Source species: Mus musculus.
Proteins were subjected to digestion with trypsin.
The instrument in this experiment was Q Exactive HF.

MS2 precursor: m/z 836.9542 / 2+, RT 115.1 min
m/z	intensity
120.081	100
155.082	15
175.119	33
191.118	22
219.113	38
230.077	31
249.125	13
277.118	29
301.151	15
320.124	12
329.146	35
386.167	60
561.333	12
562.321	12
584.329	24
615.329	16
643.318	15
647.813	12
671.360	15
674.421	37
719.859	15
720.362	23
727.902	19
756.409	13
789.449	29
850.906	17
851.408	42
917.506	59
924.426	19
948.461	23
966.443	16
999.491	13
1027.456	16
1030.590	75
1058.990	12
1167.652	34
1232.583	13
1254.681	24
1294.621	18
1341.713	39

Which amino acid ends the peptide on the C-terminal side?
Arginine, R.

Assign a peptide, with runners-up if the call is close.
AFLSSHLQDLSTVVR
Certainty: 0.99
Other contenders: none found

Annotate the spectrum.
120.081: imm F; 175.119: y1; 191.118: a2; 219.113: b2; 561.333: y5; 584.329: y10²⁺; 615.329: a6; 643.318: b6; 671.360: y12²⁺; 674.421: y6; 727.902: y13²⁺; 756.409: b7; 789.449: y7; 917.506: y8; 999.491: b9; 1030.590: y9; 1167.652: y10; 1254.681: y11; 1341.713: y12

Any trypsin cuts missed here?
No missed sites.

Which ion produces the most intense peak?
The ion imm F gives the peak at m/z 120.081; it corresponds to the immonium ion of phenylalanine.

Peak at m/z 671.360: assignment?
Identity of m/z 671.360: y12²⁺ - the last 12 residues (SSHLQDLSTVVR), charge 2+.

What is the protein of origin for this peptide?
Collagen alpha-1(XV) chain (Col15a1, O35206), residues 1231 to 1245.